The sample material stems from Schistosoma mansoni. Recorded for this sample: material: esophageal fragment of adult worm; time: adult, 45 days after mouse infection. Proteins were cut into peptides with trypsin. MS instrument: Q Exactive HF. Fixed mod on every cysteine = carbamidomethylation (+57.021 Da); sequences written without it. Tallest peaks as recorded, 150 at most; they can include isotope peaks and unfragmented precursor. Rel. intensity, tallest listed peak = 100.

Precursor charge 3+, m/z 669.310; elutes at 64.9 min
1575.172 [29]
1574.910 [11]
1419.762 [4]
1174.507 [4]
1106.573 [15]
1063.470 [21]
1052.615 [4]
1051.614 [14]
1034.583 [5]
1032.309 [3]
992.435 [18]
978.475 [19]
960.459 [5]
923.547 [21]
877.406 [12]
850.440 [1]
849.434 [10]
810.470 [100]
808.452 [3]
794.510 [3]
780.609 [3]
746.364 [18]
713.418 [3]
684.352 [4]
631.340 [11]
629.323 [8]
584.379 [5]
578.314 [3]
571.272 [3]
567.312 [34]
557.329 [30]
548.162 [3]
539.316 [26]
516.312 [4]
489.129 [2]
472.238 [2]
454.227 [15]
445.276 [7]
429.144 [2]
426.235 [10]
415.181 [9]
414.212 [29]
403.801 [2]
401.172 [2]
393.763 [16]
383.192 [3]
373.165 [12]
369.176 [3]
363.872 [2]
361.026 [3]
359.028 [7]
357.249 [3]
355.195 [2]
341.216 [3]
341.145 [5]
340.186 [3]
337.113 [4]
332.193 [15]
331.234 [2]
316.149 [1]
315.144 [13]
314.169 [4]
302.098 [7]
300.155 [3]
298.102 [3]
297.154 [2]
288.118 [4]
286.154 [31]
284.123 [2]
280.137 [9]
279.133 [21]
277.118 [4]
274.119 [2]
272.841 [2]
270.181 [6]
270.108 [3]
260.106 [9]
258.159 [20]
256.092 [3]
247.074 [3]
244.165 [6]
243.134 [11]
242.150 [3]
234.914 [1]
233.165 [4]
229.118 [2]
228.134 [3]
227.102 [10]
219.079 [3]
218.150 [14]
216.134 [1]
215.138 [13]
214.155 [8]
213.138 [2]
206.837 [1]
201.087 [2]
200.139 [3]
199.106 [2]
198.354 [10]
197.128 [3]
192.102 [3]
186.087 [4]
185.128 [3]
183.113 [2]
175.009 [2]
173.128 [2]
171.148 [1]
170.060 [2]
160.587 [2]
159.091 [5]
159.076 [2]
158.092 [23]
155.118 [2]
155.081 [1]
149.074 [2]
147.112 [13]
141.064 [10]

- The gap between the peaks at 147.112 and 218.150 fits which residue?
  Delta = 71.038; match: alanine (A) (residue mass 71.037).

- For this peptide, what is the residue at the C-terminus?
  K, that is, lysine.

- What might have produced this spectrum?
  LEGDIGVMQADMDDAINAK
Certainty: confident, 99%

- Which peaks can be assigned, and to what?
  y1 +K 147.112, y2 +A 218.150, y3 +N 332.193, y4 +I 445.276, y5 +A 516.312, y6 +D 631.340, y7 +D 746.364, y8 +M 877.406, y9 +D 992.435, y10 +A 1063.470, b2 +LE 243.134, b3 +G 300.155, b4 +D 415.181, b7 +IGV 684.352, y2-H2O 200.139, y11-NH3 1174.507, a2 215.138
Further peaks fit a co-eluting peptide: VWQIPEGGLLPK, charge 2, m/z 668.88; its peaks: y2 244.165, b2 286.154, y3 357.249, b3 414.212, y6 584.379, y7 713.418, y8 810.470, y10 1051.614